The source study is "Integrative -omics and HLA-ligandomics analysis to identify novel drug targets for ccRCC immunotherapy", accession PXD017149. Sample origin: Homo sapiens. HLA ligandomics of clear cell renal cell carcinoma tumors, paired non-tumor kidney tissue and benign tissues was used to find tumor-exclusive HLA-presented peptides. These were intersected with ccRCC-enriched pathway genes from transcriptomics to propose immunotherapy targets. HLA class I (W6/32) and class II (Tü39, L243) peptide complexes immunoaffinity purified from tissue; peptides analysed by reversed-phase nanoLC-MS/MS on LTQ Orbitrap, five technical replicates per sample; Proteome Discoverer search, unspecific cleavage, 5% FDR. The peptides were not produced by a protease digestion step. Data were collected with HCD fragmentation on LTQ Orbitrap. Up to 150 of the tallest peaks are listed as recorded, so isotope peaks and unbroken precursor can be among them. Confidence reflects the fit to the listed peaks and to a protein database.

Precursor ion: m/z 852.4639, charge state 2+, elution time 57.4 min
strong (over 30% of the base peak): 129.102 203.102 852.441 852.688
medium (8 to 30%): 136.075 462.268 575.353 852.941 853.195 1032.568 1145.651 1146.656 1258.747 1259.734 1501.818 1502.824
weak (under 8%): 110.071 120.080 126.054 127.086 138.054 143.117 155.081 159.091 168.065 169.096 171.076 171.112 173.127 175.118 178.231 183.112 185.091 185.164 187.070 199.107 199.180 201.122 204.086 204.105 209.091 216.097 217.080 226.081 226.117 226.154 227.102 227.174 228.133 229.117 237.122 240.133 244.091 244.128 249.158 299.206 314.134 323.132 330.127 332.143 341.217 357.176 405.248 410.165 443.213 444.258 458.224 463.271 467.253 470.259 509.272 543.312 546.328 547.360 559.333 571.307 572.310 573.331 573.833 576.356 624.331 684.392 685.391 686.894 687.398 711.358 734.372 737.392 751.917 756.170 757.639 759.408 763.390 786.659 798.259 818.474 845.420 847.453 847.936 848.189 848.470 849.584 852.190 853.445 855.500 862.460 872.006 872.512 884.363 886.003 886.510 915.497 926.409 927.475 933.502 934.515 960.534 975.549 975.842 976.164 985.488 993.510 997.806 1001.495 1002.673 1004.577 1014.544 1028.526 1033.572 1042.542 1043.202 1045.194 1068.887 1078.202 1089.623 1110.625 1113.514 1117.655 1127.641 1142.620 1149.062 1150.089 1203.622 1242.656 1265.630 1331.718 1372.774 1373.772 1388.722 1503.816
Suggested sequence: GIKYIKDDVILNEPS (confident)
Mods: none
Chemical formula: C77H126N18O25
Explained intensity: 44%
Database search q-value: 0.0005
Protein: Integral membrane protein 2B (ITM2B, Q9Y287)
Measured neutral mass: 1702.913 Da
Order not shown by the fragments: G1-I2, K6-D7, L11-N12, P14-S15
What each peak is: y2 (203.102) | imm Y (136.075) | b10 (1145.651) | b13 (1501.818) | b9 (1032.568) | b5 (575.353) | b13 isotope (1502.824) | b4 (462.268) | b10 isotope (1146.656) | a2 (143.117) | int. NE (244.091) | int. EP-H2O (209.091) | b12 (1372.774) | b8 (933.502) | y2 isotope (204.105) | b9 isotope (1033.572) | int. KD (244.128) | int. LNE (357.176) | y2-H2O (185.091) | y3-H2O (314.134) | b4-H2O (444.258) | int. ILN (341.217) | b12 isotope (1373.772) | int. NE-CO (216.097) | int. NE-H2O (226.081) | int. LN (228.133) | int. DDV (330.127) | b2 (171.112) | b13 2nd isotope (1503.816) | int. KDDV (458.224) | b12++ isotope (687.398) | int. IL-CO (199.180) | b10++ (573.331) | a10 (1117.655) | b3 (299.206) | b10++ isotope (573.833) | b5 isotope (576.356) | b4 isotope (463.271) | int. IKY (405.248) | b12++ (686.894) | a5 (547.360) | int. IL (227.174) | y3 (332.143) | int. DDVI (443.213) | int. ILNE (470.259) | b7 (818.474) | b10-H2O (1127.641) | y11 (1242.656) | int. EP-CO (199.107) | int. EP (227.102) | b8++ (467.253) | b8-H2O (915.497) | a9 (1004.577)